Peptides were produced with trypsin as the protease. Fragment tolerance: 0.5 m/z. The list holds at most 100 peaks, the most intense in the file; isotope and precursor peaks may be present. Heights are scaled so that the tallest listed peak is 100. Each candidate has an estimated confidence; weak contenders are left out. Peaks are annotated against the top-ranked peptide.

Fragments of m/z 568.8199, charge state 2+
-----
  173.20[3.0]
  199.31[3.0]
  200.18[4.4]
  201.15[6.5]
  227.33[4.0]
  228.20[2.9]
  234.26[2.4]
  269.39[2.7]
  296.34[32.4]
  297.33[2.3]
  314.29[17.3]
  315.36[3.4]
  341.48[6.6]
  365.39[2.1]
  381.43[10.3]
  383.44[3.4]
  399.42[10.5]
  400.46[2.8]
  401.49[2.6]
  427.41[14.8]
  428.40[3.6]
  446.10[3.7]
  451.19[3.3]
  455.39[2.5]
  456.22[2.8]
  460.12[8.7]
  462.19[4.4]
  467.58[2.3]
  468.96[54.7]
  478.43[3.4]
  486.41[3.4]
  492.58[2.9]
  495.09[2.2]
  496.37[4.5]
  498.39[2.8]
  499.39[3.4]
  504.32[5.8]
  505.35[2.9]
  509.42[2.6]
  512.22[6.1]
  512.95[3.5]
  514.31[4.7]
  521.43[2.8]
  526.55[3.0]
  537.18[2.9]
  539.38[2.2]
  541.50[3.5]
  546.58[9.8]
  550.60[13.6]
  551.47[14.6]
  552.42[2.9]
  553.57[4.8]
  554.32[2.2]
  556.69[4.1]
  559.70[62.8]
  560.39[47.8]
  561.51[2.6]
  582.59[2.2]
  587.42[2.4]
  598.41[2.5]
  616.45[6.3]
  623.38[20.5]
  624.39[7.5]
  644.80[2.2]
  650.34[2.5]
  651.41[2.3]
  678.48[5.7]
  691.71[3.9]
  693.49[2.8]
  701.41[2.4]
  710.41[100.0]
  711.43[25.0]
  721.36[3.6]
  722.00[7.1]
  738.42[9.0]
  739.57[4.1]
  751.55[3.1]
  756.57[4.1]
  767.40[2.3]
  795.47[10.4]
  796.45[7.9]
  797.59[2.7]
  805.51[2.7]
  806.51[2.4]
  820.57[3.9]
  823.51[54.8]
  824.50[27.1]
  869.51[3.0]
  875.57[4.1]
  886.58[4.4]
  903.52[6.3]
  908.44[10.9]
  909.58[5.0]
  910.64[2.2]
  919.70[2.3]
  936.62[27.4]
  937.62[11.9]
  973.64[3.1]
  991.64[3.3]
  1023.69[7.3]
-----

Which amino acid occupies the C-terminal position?
K, that is, lysine.

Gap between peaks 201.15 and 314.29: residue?
The step is 113.14; leucine or isoleucine (L/I) has residue mass 113.08 and matches it.

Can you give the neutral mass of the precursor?
1135.625 Da. Working: subtract the proton mass 1.00728 from the m/z, then multiply by 2.

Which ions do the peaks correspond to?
[(234.26, "y2"), (381.43, "y3"), (509.42, "y4"), (623.38, "y5"), (710.41, "y6"), (823.51, "y7"), (936.62, "y8"), (468.96, "y8^2"), (1023.69, "y9"), (201.15, "b2"), (314.29, "b3"), (427.41, "b4"), (514.31, "b5"), (756.57, "b7"), (903.52, "b8"), (805.51, "y7-18"), (296.34, "b3-18"), (496.37, "b5-18"), (738.42, "b7-18"), (886.58, "b8-17"), (973.64, "b9-17"), (173.20, "a2"), (399.42, "a4"), (559.70, "parent-18^2"), (428.40, "b4+i"), (624.39, "y5+i"), (711.43, "y6+i"), (824.50, "y7+i"), (937.62, "y8+i")]

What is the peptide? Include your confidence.
- LSILSNQFSK: 99%